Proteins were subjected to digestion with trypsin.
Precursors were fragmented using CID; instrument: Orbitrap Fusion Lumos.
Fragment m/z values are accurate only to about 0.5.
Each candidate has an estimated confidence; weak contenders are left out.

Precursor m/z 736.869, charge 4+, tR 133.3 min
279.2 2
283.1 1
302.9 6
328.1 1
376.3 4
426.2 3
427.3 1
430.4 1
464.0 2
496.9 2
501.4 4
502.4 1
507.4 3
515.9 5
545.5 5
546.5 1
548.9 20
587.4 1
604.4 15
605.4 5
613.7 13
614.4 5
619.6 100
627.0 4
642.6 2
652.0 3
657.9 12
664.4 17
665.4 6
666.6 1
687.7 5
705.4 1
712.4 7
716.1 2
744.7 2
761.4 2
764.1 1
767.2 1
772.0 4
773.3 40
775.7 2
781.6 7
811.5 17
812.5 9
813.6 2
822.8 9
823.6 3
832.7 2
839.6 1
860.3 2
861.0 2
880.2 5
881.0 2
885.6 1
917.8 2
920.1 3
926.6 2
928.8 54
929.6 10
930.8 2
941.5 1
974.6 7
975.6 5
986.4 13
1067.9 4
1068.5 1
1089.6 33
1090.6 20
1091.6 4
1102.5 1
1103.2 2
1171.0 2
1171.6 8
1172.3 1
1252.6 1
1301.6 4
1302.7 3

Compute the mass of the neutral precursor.
M = (m/z − 1.00728) × 4 = 2943.447 Da.

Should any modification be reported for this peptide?
Yes (a TMT 6/10/11-plex tag on the N-terminus and a TMT 6/10/11-plex tag on K22).

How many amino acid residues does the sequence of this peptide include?
It has 22 residues.

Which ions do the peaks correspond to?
{"619.6": "y15+++", "928.8": "y15++ or b14++", "773.3": "y12++", "1089.6": "y8 or b7", "548.9": "y13+++", "664.4": "b4", "811.5": "b5", "604.4": "y3", "986.4": "y16++", "657.9": "y16+++", "812.5": "b5 13C", "822.8": "y13++", "974.6": "b6", "781.6": "y5-NH3", "665.4": "b4 13C", "302.9": "y3++", "975.6": "b6 13C", "880.2": "y14++", "605.4": "y3 13C", "501.4": "b3", "376.3": "y1", "1301.6": "b9", "1302.7": "b9 13C", "507.4": "y2", "502.4": "b3 13C"}

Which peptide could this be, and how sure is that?
1. (tmt)-TVAYFYDPDVGNFHYGAGHPMK(tmt) (99%)

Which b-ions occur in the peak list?
b3, b4, b5, b6 and b9.

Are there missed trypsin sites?
It has none.

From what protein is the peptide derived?
Histone deacetylase 3 (HDAC3, O15379), residues 4 to 25.